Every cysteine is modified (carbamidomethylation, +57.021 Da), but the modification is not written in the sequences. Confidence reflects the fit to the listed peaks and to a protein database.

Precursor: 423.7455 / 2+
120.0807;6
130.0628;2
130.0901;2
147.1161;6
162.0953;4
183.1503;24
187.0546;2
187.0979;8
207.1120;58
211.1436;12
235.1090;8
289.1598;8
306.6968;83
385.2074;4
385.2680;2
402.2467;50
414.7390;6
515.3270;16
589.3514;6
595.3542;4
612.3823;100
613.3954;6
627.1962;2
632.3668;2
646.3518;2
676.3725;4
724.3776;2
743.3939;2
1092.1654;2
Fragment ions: [(612.3823, "y6"), (306.6968, "y6^2+"), (207.1120, "a2"), (402.2467, "y4"), (183.1503, "int. PI-CO"), (515.3270, "y5"), (211.1436, "int. PI"), (289.1598, "y3"), (235.1090, "b2"), (414.7390, "parent-H2O^2+"), (120.0807, "imm. F"), (595.3542, "y6-NH3")]
Rank 1: SFPILGGR
Match confidence: firm, 98%
Next best: n/a
Chemical formula: C39H63N11O10
Calculated mass: 845.4759 Da
Precursor mass error: +0.6 ppm
Protein match: Pantothenate kinase 2 (LOC101496775, A0A1S2YC16)
Species: Cicer arietinum

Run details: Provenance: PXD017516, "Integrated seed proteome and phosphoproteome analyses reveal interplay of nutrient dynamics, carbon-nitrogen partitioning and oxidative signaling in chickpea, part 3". Biological source: Cicer arietinum. Protease: trypsin. Acquired on TripleTOF 6600.